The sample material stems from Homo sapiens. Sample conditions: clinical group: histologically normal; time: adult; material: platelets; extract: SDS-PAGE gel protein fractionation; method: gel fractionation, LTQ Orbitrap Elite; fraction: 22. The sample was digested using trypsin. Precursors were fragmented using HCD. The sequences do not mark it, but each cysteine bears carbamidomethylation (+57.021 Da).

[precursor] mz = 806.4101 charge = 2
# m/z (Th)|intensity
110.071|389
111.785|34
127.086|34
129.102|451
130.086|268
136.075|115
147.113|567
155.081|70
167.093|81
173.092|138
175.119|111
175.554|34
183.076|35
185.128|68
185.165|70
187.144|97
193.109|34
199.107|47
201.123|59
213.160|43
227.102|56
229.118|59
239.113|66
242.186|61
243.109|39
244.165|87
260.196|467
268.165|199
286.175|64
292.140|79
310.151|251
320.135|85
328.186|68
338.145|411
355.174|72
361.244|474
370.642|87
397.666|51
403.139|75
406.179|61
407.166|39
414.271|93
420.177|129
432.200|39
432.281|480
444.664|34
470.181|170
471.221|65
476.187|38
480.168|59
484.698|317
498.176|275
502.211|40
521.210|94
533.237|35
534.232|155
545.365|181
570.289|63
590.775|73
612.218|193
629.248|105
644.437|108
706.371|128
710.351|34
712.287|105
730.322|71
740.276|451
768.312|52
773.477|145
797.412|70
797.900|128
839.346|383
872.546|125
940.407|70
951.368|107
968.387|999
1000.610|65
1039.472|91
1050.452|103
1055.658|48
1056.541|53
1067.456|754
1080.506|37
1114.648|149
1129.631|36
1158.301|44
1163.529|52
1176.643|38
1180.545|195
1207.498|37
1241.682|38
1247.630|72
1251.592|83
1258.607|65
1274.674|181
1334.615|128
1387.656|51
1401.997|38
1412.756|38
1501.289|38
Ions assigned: y1 +K 147.11, y2 +L 260.20, y3 +T 361.24, y4 +A 432.28, y5 +I 545.37, y6 +V 644.44, y7 +E 773.48, y8 +V 872.55, y9 +Q 1000.61, y10 +N 1114.65, y11 +C 1274.67, y12²⁺ +H 706.37, b3 +(ac)-GTH 338.15, b4 +C 498.18, b5 +N 612.22, b6 +Q 740.28, b7 +V 839.35, b7²⁺ 420.18, b8 +E 968.39, b8²⁺ 484.70, b9 +V 1067.46, b9²⁺ 534.23, b10 +I 1180.55, b10²⁺ 590.78, y1-H2O 129.10, y1-NH3 130.09, y2-H2O 242.19, y4-H2O 414.27, b2-H2O 183.08, b3-H2O 320.14, b4-H2O 480.17, b8-NH3 951.37, b8-NH3²⁺ 476.19, b12-H2O 1334.62, a2 173.09, a3 310.15, a4 470.18, a6 712.29, parent-H2O²⁺ 797.41, parent-NH3²⁺ 797.90, internal IA 185.13, internal VI-CO 185.17, internal VE-CO 201.12, internal VI 213.16, internal VE 229.12, internal TH 239.11, internal NQ 243.11, internal IAT-H2O 268.17, internal IAT 286.18, internal VEV 328.19, internal CNQ 403.14, internal NQVE 471.22, imm(H) 110.07
Call: (ac)-GTHCNQVEVIATLK
Certainty: 0.99
Close rivals: none
Mass error: -1.9 ppm | Protein: Platelet basic protein (PPBP, P02775) | Residues: 86-99 | Taxon: Homo sapiens | Precursor neutral mass: 1610.806 Da